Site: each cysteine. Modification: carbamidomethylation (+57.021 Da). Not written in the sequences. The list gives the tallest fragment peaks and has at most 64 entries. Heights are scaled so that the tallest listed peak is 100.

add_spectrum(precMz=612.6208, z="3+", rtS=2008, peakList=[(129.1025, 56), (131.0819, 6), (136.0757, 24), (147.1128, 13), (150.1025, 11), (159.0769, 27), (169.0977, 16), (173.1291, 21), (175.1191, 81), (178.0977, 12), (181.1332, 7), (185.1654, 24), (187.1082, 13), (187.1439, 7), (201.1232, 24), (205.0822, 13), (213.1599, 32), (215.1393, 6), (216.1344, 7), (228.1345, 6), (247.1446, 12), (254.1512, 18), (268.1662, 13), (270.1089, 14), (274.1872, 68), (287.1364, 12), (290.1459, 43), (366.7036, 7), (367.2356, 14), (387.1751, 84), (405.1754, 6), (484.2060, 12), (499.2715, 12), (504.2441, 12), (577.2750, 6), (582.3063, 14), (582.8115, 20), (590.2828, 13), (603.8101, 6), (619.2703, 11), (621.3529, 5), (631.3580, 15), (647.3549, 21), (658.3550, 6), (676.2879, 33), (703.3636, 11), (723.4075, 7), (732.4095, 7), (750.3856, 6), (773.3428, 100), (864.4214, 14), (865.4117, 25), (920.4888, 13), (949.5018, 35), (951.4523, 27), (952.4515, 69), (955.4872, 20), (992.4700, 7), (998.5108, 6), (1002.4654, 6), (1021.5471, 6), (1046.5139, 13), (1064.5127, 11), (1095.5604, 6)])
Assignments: 175.1191 (y1 +R); 290.1459 (y2 +D); 405.1754 (y3 +D); 504.2441 (y4 +V); 619.2703 (y5 +D); 676.2879 (y6 +G); 773.3428 (y7 +P); 387.1751 (y7 2+); 1002.4654 (y10 +TGA); 216.1344 (b2 +SK); 590.2828 (b6); 703.3636 (b7 +L); 992.4700 (b10 +MTG); 270.1089 (int PGD); 484.2060 (int PGDVD)
Assignment: SKTGTDLMTGAPGDVDDR
Estimated confidence: very high
Modified residues: none
Molecular formula: C73H122N22O31S
Calculated mass: 1834.8367 Da
Precursor mass error: +2.1 ppm
Intensity explained: 35%
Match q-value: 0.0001
Protein's organism: Myxococcus xanthus
Measured neutral mass: 1834.841 Da
Residues whose order the peaks leave open: S1-K2, T3-D6, T9-G10

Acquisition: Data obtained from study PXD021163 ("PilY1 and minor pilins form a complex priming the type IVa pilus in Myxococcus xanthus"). Sampled organism(s): Myxococcus xanthus DK 1622. The sample: strain: DK1622 derivative. Digestion: trypsin. Data acquired on Q Exactive.